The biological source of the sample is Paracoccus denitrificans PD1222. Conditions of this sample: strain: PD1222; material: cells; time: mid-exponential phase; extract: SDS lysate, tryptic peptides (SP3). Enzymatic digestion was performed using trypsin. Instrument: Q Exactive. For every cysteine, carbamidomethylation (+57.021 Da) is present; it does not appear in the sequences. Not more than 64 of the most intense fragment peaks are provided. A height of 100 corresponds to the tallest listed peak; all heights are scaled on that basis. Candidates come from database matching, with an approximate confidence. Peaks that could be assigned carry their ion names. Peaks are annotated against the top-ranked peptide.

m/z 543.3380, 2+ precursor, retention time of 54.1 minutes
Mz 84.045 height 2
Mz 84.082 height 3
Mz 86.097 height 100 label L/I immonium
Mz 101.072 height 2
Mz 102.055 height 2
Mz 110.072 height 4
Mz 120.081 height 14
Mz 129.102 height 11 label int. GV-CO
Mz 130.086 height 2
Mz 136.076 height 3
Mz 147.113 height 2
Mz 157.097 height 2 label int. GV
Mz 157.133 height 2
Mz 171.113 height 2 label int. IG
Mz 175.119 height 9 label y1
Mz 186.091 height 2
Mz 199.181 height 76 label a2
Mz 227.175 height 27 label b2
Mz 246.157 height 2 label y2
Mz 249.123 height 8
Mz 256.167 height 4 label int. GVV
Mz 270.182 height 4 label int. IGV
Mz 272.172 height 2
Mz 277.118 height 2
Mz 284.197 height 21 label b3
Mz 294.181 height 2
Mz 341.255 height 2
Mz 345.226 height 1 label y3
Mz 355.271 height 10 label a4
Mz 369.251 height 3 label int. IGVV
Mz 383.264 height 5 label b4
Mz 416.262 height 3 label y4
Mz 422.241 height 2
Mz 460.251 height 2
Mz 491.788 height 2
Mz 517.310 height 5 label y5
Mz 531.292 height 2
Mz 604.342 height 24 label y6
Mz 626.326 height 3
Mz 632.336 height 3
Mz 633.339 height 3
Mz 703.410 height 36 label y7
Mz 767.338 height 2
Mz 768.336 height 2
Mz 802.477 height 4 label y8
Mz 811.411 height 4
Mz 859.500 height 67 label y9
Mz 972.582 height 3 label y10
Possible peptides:
  LIGVVSTAVAR: very strong, 99%
Molecular formula: C48H88N14O14 | Error: +0.9 ppm | Source protein: Malate dehydrogenase (Oxaloacetate-decarboxylating) (NADP(+))., Phosphate acetyltransferase (Pden_2224, A1B472) | Residues: 391-401 | Neutral mass: 1084.661 Da | Order not shown by the fragments: none